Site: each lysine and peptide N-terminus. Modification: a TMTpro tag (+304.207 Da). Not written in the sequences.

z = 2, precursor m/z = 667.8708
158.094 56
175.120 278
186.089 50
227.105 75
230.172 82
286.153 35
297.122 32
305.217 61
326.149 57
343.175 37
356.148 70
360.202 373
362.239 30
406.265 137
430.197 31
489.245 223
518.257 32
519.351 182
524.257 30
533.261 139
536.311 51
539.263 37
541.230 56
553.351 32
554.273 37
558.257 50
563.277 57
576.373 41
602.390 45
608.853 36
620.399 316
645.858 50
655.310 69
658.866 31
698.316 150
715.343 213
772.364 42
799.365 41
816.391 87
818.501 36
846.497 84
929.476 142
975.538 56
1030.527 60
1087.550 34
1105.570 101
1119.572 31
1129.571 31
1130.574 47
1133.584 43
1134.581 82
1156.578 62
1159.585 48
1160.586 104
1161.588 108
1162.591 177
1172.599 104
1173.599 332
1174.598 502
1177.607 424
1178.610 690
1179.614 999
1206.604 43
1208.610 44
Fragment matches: y1 +R (175.120); y3 +GQ (360.202); y4 +E (489.245); y6 +PE (715.343); y7 +T (816.391); y8 +L (929.476); b1 +T (406.265); b2 +L (519.351); b3 +T (620.399); b5 +PE (846.497); b6 +E (975.538); y1-NH3 (158.094); y2-NH3 (286.153); y3-NH3 (343.175); y6-NH3 (698.316); y7-NH3 (799.365); b3-H2O (602.390); a5 (818.501); parent-H2O^2 (658.866); internal PEE (356.148); internal PEEGQ (541.230); cleaved tag (305.217)
Proposed peptide: TLTPEEGQR
ID confidence: near certain, 99%
Modified residues: only the fixed ones; Share of listed intensity explained: 35%; Bonds covered: 6 of 8; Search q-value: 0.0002; From protein: Signal transducer and activator of transcription (Stat2, Q3UDU1); Location: 384-392; Species: Mus musculus; Measured neutral mass: 1333.727 Da

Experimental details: Derived from Mus musculus. Experimental condition: run type: fraction series; material: cerebellum; fraction: 42. Cleavage enzyme: trypsin. Acquisition details: instrument Orbitrap Exploris 480, fragmentation HCD.